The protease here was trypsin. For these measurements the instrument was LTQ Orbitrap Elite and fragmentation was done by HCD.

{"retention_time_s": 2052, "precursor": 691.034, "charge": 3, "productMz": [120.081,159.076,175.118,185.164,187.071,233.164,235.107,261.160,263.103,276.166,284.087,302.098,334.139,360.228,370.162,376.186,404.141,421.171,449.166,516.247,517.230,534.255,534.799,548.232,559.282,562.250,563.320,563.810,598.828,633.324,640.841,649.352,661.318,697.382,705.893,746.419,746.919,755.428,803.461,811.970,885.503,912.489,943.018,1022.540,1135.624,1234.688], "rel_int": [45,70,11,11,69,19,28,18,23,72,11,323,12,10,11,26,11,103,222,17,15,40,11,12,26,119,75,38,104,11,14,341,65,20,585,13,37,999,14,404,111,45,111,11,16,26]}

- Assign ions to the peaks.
  y1 (175.118), y2 (276.166), y5 (559.282), y8 (912.489), y9++ (534.799), y11++ (598.828), y12++ (649.352), y13++ (705.893), y14++ (755.428), y15++ (811.970), y16++ (885.503), y17++ (943.018), b2 (187.071), b3 (302.098), b4 (449.166), b5 (562.250), b6 (661.318), y12-NH3++ (640.841), y13-NH3++ (697.382), y14-H2O++ (746.419), y14-NH3++ (746.919), y15-NH3++ (803.461), b3-H2O (284.087), a2 (159.076), a4 (421.171), a5 (534.255), a6 (633.324), FI-CO internal (233.164), DF-CO internal (235.107), FI internal (261.160), DF internal (263.103), ADF internal (334.139), FIV internal (360.228), DFI internal (376.186), immonium F (120.081)

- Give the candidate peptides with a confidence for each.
  DADFIVITAGRPQKPGETR (confident, 99%)